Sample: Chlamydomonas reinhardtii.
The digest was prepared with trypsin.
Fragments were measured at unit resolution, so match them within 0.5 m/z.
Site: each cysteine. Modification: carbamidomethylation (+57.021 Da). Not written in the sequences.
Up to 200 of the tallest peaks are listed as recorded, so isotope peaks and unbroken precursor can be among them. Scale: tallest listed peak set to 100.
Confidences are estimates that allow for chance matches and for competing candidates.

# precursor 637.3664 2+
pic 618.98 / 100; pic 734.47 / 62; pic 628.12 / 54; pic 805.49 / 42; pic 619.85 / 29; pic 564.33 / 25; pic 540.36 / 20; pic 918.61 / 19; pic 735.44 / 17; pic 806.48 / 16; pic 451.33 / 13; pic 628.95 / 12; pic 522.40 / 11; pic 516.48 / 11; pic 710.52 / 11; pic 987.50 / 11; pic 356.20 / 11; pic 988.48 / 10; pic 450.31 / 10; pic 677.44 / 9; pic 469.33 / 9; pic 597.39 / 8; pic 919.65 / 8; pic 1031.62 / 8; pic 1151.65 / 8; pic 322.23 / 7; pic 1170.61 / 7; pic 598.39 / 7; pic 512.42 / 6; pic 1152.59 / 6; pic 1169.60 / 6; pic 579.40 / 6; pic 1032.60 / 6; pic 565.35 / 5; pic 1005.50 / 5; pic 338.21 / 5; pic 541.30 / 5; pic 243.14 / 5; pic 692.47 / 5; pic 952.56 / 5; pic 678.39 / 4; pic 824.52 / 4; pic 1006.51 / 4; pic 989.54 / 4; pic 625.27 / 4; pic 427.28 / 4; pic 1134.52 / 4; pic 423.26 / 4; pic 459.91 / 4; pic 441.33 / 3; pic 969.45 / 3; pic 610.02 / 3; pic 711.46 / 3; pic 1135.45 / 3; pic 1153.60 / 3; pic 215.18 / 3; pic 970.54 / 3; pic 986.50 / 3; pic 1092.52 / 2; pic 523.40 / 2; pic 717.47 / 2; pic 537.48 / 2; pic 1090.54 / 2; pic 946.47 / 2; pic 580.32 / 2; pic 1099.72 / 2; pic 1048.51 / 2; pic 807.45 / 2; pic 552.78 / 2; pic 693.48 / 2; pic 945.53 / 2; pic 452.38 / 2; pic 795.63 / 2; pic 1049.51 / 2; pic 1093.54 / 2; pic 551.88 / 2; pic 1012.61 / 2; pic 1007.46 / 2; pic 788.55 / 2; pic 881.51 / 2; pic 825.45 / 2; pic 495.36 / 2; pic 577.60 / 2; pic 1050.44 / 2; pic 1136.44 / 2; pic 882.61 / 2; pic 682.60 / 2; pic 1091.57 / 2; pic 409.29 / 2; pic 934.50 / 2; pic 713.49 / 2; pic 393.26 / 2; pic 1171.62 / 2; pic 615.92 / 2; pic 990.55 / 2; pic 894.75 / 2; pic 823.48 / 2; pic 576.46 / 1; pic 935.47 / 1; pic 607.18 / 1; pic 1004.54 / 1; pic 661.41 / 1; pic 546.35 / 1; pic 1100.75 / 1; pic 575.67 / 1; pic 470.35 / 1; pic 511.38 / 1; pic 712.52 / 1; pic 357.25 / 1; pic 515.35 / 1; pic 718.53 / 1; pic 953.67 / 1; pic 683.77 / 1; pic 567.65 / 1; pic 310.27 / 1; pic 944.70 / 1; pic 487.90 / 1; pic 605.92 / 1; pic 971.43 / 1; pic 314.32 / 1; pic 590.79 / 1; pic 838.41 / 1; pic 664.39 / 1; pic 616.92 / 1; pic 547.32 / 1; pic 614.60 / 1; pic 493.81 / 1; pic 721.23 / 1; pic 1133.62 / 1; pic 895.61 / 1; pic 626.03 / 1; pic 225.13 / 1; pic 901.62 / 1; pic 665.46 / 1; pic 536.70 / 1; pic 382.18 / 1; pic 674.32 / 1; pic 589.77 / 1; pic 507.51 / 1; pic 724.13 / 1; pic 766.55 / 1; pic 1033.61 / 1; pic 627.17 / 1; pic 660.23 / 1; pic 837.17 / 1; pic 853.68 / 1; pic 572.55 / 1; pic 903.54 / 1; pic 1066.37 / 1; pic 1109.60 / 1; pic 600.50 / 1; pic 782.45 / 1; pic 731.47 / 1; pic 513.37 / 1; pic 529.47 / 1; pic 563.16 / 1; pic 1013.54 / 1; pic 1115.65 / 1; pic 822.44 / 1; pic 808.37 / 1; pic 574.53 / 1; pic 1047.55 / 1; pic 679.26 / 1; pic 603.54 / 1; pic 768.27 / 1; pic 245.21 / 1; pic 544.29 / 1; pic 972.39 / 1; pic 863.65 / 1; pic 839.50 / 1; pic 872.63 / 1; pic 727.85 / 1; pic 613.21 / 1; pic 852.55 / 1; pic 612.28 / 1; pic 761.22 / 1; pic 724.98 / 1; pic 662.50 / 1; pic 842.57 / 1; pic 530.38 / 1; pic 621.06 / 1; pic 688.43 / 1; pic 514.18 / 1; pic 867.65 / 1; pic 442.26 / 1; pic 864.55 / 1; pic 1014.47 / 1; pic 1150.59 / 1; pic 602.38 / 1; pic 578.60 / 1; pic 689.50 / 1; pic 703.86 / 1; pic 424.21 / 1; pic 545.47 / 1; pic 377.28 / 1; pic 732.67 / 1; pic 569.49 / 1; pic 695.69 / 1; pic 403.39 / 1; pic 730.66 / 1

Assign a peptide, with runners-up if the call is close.
ELLLAGINGAFR
Certainty: 0.99

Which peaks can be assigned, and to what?
| m/z | ion |
|---|---|
| 215.18 | a2 |
| 243.14 | b2 |
| 322.23 | y2 |
| 338.21 | b3-H2O |
| 356.20 | b3 |
| 357.25 | b3 isotope |
| 441.33 | a4 |
| 450.31 | y4 |
| 451.33 | b4-H2O |
| 452.38 | b4-H2O isotope |
| 459.91 | y9^2+ |
| 469.33 | b4 |
| 470.35 | b4 isotope |
| 512.42 | a5 |
| 516.48 | y10^2+ |
| 522.40 | b5-H2O |
| 540.36 | b5 |
| 541.30 | b5 isotope |
| 564.33 | y5 |
| 565.35 | y5 isotope |
| 579.40 | b6-H2O |
| 580.32 | b6-H2O isotope |
| 597.39 | b6 |
| 628.12 | parent-H2O^2+ |
| 677.44 | y6 |
| 678.39 | y6 isotope |
| 692.47 | b7-H2O |
| 693.48 | b7-H2O isotope |
| 710.52 | b7 |
| 711.46 | b7 isotope |
| 717.47 | y7-NH3 |
| 718.53 | y7-NH3 isotope |
| 734.47 | y7 |
| 735.44 | y7 isotope |
| 805.49 | y8 |
| 824.52 | b8 |
| 825.45 | b8 isotope |
| 918.61 | y9 |
| 919.65 | y9 isotope |
| 952.56 | b10 |
| 953.67 | b10 isotope |
| 1031.62 | y10 |
| 1032.60 | y10 isotope |

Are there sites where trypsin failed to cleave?
Missed sites: 0.

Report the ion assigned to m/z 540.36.
Identity of m/z 540.36: b5 - the first 5 residues (ELLLA), charge 1+.

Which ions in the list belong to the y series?
y2, y4, y5, y6, y7, y8, y9 and y10.